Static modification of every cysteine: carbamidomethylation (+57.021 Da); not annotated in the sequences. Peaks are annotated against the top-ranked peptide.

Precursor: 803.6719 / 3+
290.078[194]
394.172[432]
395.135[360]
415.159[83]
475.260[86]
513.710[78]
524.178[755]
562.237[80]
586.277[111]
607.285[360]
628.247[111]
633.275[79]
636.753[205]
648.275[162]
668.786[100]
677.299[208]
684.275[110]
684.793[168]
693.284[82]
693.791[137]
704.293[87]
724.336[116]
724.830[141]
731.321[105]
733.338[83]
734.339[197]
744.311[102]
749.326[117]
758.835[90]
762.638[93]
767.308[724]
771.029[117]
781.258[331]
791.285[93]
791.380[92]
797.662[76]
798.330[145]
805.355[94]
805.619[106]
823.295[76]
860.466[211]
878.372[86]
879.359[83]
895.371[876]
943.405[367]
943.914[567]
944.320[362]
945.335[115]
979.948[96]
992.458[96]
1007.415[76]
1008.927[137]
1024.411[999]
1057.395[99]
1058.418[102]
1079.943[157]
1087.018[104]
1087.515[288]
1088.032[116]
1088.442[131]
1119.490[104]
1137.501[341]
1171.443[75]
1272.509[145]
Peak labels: 394.172 -> y3+, 607.285 -> y5+, 767.308 -> y6+, 895.371 -> y7+, 1024.411 -> y8+, 1137.501 -> y9+, 733.338 -> y12++, 943.405 -> y15++, 395.135 -> b3+, 524.178 -> b4+, 781.258 -> b6+, 944.320 -> b7+, 1057.395 -> b8+, 1171.443 -> b9+, 1272.509 -> b10+, 1119.490 -> y9-H2O+, 724.336 -> y12-H2O++, 724.830 -> y12-NH3++, 797.662 -> prec-H2O+++, 290.078 -> internal-CE, 648.275 -> internal-PCYIN, 749.326 -> internal-PCYINT, 943.914 -> y15++ isotope
Call: AYCEPCYINTLEQCNVCSK
Match probability: 0.99
Modified residues: only the fixed ones | Mass error: +1.4 ppm | Bond coverage: 12 of 18 | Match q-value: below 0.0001 | Protein match: Lipoma-preferred partner (LPP, Q93052) | Position in protein: 463-481 | Measured neutral mass: 2407.994 Da

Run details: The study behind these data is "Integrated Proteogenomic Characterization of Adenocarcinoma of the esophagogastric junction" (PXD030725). Material from Homo sapiens was analysed. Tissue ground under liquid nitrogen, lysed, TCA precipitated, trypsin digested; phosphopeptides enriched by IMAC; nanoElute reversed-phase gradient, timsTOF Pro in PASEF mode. Sample conditions: material: esophagogastric junction tissue. Protease for the digest: trypsin.